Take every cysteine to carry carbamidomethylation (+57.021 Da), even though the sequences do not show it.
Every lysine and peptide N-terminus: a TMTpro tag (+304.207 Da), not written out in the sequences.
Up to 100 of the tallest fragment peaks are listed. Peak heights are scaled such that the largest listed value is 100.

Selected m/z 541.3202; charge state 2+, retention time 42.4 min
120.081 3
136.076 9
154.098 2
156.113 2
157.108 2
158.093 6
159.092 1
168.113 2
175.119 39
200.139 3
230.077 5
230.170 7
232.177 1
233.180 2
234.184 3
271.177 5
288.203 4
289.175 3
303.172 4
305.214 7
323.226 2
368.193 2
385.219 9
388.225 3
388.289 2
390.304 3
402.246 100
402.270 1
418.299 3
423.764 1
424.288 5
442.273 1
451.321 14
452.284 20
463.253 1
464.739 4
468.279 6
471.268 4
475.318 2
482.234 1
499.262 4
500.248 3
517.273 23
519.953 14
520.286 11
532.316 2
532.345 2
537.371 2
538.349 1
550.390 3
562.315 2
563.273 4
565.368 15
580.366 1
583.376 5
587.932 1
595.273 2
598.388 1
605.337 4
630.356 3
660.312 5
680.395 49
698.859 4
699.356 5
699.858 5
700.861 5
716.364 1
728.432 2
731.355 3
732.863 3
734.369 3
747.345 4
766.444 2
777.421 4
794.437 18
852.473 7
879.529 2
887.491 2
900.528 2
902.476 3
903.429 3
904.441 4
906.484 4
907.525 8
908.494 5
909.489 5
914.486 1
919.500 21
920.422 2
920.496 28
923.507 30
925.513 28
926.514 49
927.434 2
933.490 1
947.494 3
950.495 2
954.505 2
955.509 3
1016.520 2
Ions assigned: 175.119 y(1)+ | 402.246 y(4)+ | 517.273 y(5)+ | 630.356 y(6)+ | 452.284 b(1)+ | 565.368 b(2)+ | 680.395 b(3)+ | 907.525 b(6)+ | 157.108 y(1)-H2O+ | 158.093 y(1)-NH3+ | 385.219 y(4)-NH3+ | 499.262 y(5)-H2O+ | 500.248 y(5)-NH3+ | 424.288 a(1)+ | 537.371 a(2)+ | 879.529 a(6)+ | 532.316 precursor-H2O++ | 120.081 imm. F | 305.214 intact tag
Assignment: FIDVGAR 95%
Modifications: only the fixed ones
Formula: C43[13C]7H81N11[15N]2O13
Calculated mass: 1080.6252 Da
Intensity explained: 41%
From protein: Myotubularin-related protein 13 (Sbf2, E9PXF8)
Observed mass: 1080.626 Da
Order not fixed by the main ion series: V4-A6

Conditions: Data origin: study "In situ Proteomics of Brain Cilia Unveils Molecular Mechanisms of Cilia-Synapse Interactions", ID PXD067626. The sample analysed here came from Mus musculus. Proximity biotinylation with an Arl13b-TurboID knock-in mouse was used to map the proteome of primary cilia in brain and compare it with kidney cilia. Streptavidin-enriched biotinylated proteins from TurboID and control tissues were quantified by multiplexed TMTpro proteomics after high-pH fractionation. Recorded for this sample: extract: streptavidin-enriched biotinylated proteins; fraction: fraction 6. Protease for the digest: trypsin. Precursor fragmentation: HCD.